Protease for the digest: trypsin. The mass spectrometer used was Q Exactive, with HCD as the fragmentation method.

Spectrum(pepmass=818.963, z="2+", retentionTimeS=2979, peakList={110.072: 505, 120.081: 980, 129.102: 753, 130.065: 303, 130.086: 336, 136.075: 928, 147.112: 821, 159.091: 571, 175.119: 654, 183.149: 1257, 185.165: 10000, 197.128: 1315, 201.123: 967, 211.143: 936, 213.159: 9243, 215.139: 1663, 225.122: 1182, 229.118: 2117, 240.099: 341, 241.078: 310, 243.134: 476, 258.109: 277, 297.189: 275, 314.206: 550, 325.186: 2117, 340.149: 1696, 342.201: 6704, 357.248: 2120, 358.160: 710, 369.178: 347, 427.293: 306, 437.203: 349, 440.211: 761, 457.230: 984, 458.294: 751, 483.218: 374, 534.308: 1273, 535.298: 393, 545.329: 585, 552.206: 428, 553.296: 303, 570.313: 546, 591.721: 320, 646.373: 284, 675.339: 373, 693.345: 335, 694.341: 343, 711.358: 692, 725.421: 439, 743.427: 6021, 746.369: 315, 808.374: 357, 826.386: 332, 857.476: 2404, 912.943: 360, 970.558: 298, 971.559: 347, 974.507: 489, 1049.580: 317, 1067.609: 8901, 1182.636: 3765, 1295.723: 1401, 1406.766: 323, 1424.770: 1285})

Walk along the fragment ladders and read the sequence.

The precursor at m/z 818.963, charge 2+, has a neutral mass of 1635.911 Da.

y ladder, read from the C-terminal end, beginning with water plus a proton (19.018):
y1 147.112: +128.094 = K
y3 357.248: +210.136 = possibly L/I + P
y4 458.294: +101.046 = T
y5 545.329: +87.035 = S
y6 646.373: +101.044 = T
y7 743.427: +97.054 = P
y8 857.476: +114.049 = N
y9 970.558: +113.082 = L/I
y10 1067.609: +97.051 = P
y11 1182.636: +115.027 = D
y12 1295.723: +113.087 = L/I
y13 1424.770: +129.047 = E
What remains between the final y ion and the whole peptide (MH+)? 212.15 = possibly L/I + V

With a proton (1.007) as the starting point, the b ladder from the N-terminus reads:
b2 213.159: +212.152 = possibly L/I + V
b3 342.201: +129.042 = E
b5 570.313: +228.112 = possibly D + L/I, or E + V, or M + P

So far the sequence reads [212.152]ELDPLNPTST[210.136]K, with masses in place of the unread parts. Mass does not tell L from I, so L stands for either.

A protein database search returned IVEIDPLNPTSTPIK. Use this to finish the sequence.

212.152 Da is IV, whose residues add up to 212.152.
210.136 Da is PI, whose residues add up to 210.137.
Its calculated mass is 1635.908 Da, and the precursor gives 1635.911.

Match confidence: confident, 99%
Annotation:
* 129.102 = y1-H2O
* 130.086 = y1-NH3
* 147.112 = y1
* 183.149 = internal PL-CO
* 185.165 = a2
* 201.123 = internal VE-CO
* 211.143 = internal PL
* 213.159 = b2
* 215.139 = internal EI-CO
* 225.122 = internal EI-H2O
* 229.118 = internal VE
* 243.134 = internal EI
* 314.206 = a3
* 325.186 = internal PLN
* 340.149 = internal EID-H2O
* 342.201 = b3
* 357.248 = y3
* 358.160 = internal EID
* 440.211 = internal DPLN
* 457.230 = internal VEID
* 458.294 = y4
* 534.308 = y10++
* 545.329 = y5
* 570.313 = b5
* 646.373 = y6
* 725.421 = y7-H2O
* 743.427 = y7
* 857.476 = y8
* 970.558 = y9
* 971.559 = y9 M+1
* 974.507 = b9-NH3
* 1067.609 = y10
* 1182.636 = y11
* 1295.723 = y12
* 1406.766 = y13-H2O
* 1424.770 = y13